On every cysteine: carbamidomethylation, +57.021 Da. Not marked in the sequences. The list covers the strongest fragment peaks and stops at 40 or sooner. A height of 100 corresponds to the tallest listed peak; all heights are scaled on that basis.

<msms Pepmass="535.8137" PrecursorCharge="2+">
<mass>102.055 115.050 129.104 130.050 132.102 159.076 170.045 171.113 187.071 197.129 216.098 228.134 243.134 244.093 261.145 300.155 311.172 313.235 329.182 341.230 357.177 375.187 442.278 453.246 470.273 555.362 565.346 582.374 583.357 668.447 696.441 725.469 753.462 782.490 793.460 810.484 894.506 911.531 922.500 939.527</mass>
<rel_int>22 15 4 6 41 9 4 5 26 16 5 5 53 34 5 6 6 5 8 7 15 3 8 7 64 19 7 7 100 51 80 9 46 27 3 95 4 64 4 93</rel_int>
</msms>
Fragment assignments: [(132.102, "y1"), (261.145, "y2"), (375.187, "y4"), (341.230, "b3"), (470.273, "b4"), (583.357, "b5"), (696.441, "b6"), (753.462, "b7"), (810.484, "b8"), (939.527, "b9"), (243.134, "y2-18"), (300.155, "y3-18"), (357.177, "y4-18"), (453.246, "b4-17"), (565.346, "b5-18"), (793.460, "b8-17"), (922.500, "b9-17"), (313.235, "a3"), (442.278, "a4"), (555.362, "a5"), (668.447, "a6"), (725.469, "a7"), (782.490, "a8"), (911.531, "a9"), (115.050, "int(GG)"), (159.076, "int(GE-28)"), (171.113, "int(LG)"), (187.071, "int(GE)"), (228.134, "int(LGG)"), (244.093, "int(GGE)"), (102.055, "immonium E")]
Possible identities:
* RAIEILGGEL (99%)
Mods: none
Formula: C47H83N13O15
Precursor mass error: -0.3 ppm
Intensity explained: 94%
Source protein: Probable fumarate hydratase, mitochondrial (fum-1, O17214)
Protein positions: 151-160
Measured neutral mass: 1069.613 Da
Termini: one end was not made by the enzyme
Residues whose order the peaks leave open: R1-I3

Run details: The biological source of the sample is Caenorhabditis elegans. Experimental condition: strain: syp-4::ha(ie29); gfp::cosa-1(meIs8); genotype: HA-tagged SYP-4, GFP-tagged COSA-1; material: meiotic nuclei from germline; time: young adult (48 hours after L1); medium: peptone-enriched nematode growth medium with E. coli OP50; treatment: bait: anti-HA antibody (SYP-4::HA); extract: anti-HA immunoprecipitation, in-gel digestion. Enzymatic digestion was performed using chymotrypsin.